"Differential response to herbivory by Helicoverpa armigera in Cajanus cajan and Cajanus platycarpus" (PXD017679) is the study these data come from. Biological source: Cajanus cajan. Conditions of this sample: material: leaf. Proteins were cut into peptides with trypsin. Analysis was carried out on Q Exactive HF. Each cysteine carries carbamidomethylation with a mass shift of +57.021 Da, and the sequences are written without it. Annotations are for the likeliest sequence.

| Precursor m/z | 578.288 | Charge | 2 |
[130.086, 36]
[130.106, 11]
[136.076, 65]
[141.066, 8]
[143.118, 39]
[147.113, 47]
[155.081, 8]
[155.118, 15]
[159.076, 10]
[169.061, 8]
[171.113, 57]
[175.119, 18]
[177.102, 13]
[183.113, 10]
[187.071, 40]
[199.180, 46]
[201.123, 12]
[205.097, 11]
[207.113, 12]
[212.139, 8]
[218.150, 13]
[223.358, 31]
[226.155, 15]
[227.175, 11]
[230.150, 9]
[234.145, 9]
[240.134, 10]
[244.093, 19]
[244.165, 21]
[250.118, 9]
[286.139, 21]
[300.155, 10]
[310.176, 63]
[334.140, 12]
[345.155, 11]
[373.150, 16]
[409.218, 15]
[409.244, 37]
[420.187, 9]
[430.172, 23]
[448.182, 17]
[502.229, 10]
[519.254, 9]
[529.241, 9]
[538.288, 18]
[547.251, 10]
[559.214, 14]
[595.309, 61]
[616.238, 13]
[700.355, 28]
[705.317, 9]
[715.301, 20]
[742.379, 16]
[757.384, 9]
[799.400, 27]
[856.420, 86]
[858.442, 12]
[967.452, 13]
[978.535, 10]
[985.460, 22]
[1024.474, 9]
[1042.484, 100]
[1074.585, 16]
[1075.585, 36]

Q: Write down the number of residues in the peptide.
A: Residues: 11.

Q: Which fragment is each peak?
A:
ion	m/z
y1-NH3	130.086
imm(Y)	136.076
a2	143.118
y1	147.113
internal GE-CO	159.076
internal GE-H2O	169.061
b2	171.113
internal GF-CO	177.102
internal GE	187.071
internal GF	205.097
internal GEG	244.093
internal GEV	286.139
b3	300.155
y2	310.176
internal FGE	334.140
y3	409.244
y4	538.288
y5	595.309
y6	742.379
y7	799.400
y8	856.420
y9-H2O	967.452
y9	985.460
y10-H2O	1024.474
y10	1042.484

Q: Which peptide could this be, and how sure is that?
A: LGEGGFGEVYK (prob. 0.99)

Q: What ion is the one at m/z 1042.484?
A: mz=1042.484; ion=y10; description=the last 10 residues (GEGGFGEVYK), charge 1+

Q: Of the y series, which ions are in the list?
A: y1, y2, y3, y4, y5, y6, y7, y8, y9 and y10.